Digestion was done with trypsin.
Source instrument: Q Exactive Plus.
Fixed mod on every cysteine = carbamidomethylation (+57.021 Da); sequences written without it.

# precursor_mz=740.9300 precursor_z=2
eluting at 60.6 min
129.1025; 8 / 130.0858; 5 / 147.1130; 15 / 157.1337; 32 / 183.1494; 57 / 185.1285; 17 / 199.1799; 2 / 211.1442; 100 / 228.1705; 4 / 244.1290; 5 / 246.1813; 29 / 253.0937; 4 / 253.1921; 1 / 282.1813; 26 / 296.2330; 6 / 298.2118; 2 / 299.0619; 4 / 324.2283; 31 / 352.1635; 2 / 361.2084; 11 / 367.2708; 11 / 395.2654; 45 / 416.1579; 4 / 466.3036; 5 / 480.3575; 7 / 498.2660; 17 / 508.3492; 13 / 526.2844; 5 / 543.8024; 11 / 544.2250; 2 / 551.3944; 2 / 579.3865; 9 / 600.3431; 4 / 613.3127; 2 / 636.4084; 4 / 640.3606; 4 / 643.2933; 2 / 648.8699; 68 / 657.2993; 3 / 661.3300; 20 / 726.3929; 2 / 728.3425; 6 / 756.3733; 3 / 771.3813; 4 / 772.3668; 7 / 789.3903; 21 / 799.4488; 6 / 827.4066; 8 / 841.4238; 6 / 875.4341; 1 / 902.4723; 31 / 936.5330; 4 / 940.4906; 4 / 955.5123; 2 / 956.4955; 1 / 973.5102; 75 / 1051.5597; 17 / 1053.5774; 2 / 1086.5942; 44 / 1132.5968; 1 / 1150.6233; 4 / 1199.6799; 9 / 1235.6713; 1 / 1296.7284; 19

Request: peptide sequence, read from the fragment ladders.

The precursor's neutral mass is 1479.845 Da, given m/z 740.9300 and charge 2+.

y-ion ladder, read starting at the C-terminus, from H2O plus a proton (19.018):
y1 147.1130: +128.0952 = K
y2 246.1813: +99.0683 = V
y3 361.2084: +115.0271 = D
y4 498.2660: +137.0576 = H
y5 661.3300: +163.0640 = Y
y6 789.3903: +128.0603 = Q
y7 902.4723: +113.0820 = L/I
y8 973.5102: +71.0379 = A
y9 1086.5942: +113.0840 = L/I
y10 1199.6799: +113.0857 = L/I
y11 1296.7284: +97.0485 = P
Delta mass, final y ion to intact peptide (MH+): 184.12 = tentatively A + L/I, order unknown

The b series goes from the N-terminus, and its starting value is a proton (1.007):
b2 185.1285: +184.1212 = tentatively A + L/I, order unknown
b3 282.1813: +97.0528 = P
b4 395.2654: +113.0841 = L/I
b5 508.3492: +113.0838 = L/I
b6 579.3865: +71.0373 = A
b ion 1235.6713: +656.2848 = a stretch that the mass alone does not identify
Interval from the last b ion to the full peptide (MH+ less H2O): 227.17 = tentatively K + V, order unknown

These steps get as far as [gap 184.1212]PLLALQYHDVK, leaving the gaps open. L stands for leucine or isoleucine, which have the same mass.

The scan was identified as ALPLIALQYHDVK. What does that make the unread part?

The gap of 184.1212 is AL, calculated 184.121.
Peptide mass: 1479.845 Da (calculated).

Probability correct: 0.99
Peak labels: 211.1442 (internal LP), 973.5102 (y8), 648.8699 (y11 2+), 183.1494 (internal LP-CO), 395.2654 (b4), 1086.5942 (y9), 157.1337 (a2), 902.4723 (y7), 324.2283 (internal LPL), 246.1813 (y2), 282.1813 (b3), 789.3903 (y6), 661.3300 (y5), 1296.7284 (y11), 498.2660 (y4), 185.1285 (b2), 147.1130 (y1), 508.3492 (b5), 361.2084 (y3), 543.8024 (y9 2+), 367.2708 (a4), 579.3865 (b6), 1199.6799 (y10), 129.1025 (y1-H2O), 772.3668 (y6-NH3), 480.3575 (a5), 130.0858 (y1-NH3), 253.0937 (internal HD), 228.1705 (y2-H2O), 636.4084 (internal PLIALQ), 416.1579 (internal YHD), 771.3813 (y6-H2O), 600.3431 (y10 2+), 640.3606 (y11-NH3 2+), 298.2118 (internal LIA), 352.1635 (internal HDV), 551.3944 (a6), 1235.6713 (b11)